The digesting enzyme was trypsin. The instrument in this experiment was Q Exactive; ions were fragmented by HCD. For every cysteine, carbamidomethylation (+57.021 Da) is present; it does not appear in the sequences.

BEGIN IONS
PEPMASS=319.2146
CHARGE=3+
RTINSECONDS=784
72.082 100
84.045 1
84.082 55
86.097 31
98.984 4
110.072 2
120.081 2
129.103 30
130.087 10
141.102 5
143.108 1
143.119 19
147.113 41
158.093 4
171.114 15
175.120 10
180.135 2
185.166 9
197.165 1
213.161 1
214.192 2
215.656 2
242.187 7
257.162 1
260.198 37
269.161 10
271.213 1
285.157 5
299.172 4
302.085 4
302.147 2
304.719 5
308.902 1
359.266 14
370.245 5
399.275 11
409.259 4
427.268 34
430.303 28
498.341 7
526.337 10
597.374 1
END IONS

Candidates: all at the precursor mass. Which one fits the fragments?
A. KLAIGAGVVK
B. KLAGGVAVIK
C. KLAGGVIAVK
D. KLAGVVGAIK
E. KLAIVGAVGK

Answer: B
b and y ions matched to peaks: 2 for A, 11 for B, 7 for C, 4 for D and 2 for E.

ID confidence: 99%
Peaks accounted for: 72.082 is immonium V; 84.082 is immonium K-NH3; 86.097 is immonium L/I; 129.103 is y1-H2O; 130.087 is y1-NH3; 143.119 is int VA-CO; 147.113 is y1; 171.114 is int VA; 180.135 is y3^2; 185.166 is int VI-CO; 213.161 is int VI; 214.192 is a2; 215.656 is y4^2; 242.187 is b2; 260.198 is y2; 285.157 is int AGGV; 299.172 is int LAGG; 359.266 is y3; 370.245 is b4; 399.275 is a5; 409.259 is b5-H2O; 427.268 is b5; 430.303 is y4; 498.341 is a6; 526.337 is b6; 597.374 is b7